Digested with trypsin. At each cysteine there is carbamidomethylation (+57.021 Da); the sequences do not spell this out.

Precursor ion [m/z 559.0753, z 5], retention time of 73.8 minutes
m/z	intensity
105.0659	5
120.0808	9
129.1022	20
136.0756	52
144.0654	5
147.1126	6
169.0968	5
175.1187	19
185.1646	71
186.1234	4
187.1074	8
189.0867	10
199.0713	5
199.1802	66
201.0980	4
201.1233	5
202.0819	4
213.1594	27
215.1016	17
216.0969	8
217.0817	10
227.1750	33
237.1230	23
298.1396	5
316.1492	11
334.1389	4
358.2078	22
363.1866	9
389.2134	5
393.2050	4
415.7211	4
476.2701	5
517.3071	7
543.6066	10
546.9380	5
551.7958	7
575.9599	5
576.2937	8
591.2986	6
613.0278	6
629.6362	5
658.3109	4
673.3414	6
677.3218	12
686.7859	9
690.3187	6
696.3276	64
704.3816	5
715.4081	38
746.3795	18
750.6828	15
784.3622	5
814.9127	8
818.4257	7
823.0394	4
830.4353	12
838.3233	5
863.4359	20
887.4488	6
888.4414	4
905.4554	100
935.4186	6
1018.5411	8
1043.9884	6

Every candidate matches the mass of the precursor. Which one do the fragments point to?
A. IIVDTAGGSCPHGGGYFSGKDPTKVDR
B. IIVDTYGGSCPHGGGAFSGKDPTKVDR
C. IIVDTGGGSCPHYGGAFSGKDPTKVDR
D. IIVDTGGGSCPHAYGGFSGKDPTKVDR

B

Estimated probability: 99%
What each peak is: IV-CO internal (185.1646); a2 (199.1802); y21^3+ (696.3276); imm(Y) (136.0756); y6 (715.4081); b2 (227.1750); IV internal (213.1594); y6^2+ (358.2078); y17^2+ (863.4359); y1 (175.1187); y15^2+ (746.3795); VD internal (215.1016); y22^3+ (750.6828); y7 (830.4353); y20^3+ (677.3218); VDT internal (316.1492); y16^3+ (543.6066); DT-CO internal (189.0867); DT internal (217.0817); imm(F) (120.0808); y16^2+ (814.9127); VD-CO internal (187.1074); y17^3+ M+1 (576.2937); y4 (517.3071); y10^2+ (551.7958); y21^2+ (1043.9884); y17^3+ (575.9599); y3 (389.2134); VDT-H2O internal (298.1396); DT-H2O internal (199.0713); y23^3+ (784.3622); y7^2+ (415.7211); GGS internal (202.0819); GK internal (186.1234); y19^3+ (658.3109); b9-H2O (888.4414)